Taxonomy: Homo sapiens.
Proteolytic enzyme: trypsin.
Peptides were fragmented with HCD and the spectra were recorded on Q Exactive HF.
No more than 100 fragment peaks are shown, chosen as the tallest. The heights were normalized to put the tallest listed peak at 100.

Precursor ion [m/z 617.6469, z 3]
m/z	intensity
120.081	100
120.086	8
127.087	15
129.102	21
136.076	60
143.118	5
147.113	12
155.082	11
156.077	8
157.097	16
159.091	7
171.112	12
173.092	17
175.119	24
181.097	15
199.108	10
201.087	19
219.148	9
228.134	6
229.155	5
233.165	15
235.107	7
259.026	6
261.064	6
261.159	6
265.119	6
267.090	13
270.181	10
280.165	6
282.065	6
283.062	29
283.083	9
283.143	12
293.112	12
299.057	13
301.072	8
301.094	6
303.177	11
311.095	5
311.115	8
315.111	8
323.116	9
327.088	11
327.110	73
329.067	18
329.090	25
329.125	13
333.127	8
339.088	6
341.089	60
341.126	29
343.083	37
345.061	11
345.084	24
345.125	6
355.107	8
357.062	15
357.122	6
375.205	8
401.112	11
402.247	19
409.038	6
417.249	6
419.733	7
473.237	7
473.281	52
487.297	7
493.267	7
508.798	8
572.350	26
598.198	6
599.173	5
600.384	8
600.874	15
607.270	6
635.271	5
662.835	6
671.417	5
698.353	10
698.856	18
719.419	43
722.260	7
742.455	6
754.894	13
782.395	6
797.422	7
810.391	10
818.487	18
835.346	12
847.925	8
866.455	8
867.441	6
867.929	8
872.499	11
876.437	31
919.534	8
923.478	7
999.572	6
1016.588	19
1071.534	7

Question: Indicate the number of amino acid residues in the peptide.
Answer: 18 amino acid residues.

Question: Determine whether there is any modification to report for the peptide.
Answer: No, nothing to report.

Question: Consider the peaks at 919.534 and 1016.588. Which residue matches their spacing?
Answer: The spacing of 97.054 matches proline (P), whose residue mass is 97.053.

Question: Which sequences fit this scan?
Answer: AEYEGDGIPTVFVAVAGR
Assignment confidence: secure, 99%

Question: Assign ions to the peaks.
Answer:
120.081 imm. F
136.076 imm. Y
173.092 a2
175.119 y1
201.087 b2
228.134 int VAG
270.181 int VAV
303.177 y3
402.247 y4
417.249 int VFVA
473.281 y5
508.798 y10^2
572.350 y6
719.419 y7
722.260 b7
818.487 y8
835.346 b8
919.534 y9
1016.588 y10

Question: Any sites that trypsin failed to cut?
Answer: The peptide contains none.